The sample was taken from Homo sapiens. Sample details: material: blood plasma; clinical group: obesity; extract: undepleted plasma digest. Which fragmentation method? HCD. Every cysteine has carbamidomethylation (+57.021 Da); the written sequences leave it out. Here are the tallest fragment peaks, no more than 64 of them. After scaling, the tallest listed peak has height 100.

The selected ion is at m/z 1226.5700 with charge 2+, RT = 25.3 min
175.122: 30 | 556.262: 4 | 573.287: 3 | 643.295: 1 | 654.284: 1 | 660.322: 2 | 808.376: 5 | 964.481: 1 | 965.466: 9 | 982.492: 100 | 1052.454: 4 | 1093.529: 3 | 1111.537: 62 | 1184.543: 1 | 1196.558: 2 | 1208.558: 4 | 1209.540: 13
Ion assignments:
- y1, 175.122
- y4-NH3, 556.262
- y4, 573.287
- y5-NH3, 643.295
- y5, 660.322
- y8-H2O, 964.481
- y8-NH3, 965.466
- y8, 982.492
- y9-H2O, 1093.529
- y9, 1111.537
- y10-H2O, 1208.558
- y10-NH3, 1209.540
Proposed peptide: GSQARHFWQQDEPPQSPWDR (prob. 90%)
Modifications: none
Chemical formula: C108H150N34O33
Calculated mass: 2451.1105 Da
Mass error: +6.1 ppm
Explained intensity: 95%
Bond coverage: 5 of 19
Protein match: Apolipoprotein A-I (APOA1, P02647)
Location: 15-34
Species: Homo sapiens